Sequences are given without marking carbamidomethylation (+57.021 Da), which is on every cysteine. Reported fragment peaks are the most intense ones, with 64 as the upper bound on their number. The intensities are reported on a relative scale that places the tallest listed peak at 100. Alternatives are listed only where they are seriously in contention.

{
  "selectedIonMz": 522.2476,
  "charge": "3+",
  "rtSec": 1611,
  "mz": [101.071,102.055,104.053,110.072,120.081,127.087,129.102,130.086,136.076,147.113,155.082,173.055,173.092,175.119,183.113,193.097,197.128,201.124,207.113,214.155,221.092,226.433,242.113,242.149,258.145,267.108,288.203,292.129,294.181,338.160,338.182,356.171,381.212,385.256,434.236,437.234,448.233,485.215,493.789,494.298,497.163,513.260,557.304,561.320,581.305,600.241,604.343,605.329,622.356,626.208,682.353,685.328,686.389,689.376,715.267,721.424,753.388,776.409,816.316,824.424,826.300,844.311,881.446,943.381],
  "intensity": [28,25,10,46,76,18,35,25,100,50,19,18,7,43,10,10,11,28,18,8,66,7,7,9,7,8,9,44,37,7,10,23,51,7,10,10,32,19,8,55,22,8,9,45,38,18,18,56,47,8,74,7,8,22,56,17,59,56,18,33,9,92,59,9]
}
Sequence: AFHEDDEVQLSFK - firm, 99%
Modifications: none; Monoisotopic mass: 1563.7205 Da; Precursor error: +0.3 ppm; Matched intensity: 47%; Bonds covered: 10 of 12; Species: Mus musculus; Neutral mass: 1563.721 Da
Peak identities: 147.113 = y1; 294.181 = y2; 381.212 = y3; 494.298 = y4; 622.356 = y5; 721.424 = y6; 356.171 = b3; 485.215 = b4; 600.241 = b5; 715.267 = b6; 844.311 = b7; 943.381 = b8; 129.102 = y1-H2O; 130.086 = y1-NH3; 604.343 = y5-H2O; 605.329 = y5-NH3; 338.160 = b3-H2O; 826.300 = b7-H2O; 816.316 = a7; 497.163 = int(HEDD); 101.071 = Imm-Q; 102.055 = Imm-E; 110.072 = Imm-H; 120.081 = Imm-F

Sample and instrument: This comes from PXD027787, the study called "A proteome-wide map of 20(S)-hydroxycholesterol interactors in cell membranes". Species sampled: Mus musculus. Conditions of this sample: strain: NIH3T3; material: cell lysate; extract: biotinylated 20(S)-hydroxycholesterol probe pulldown. Protein cleavage by trypsin. Fragmentation = HCD.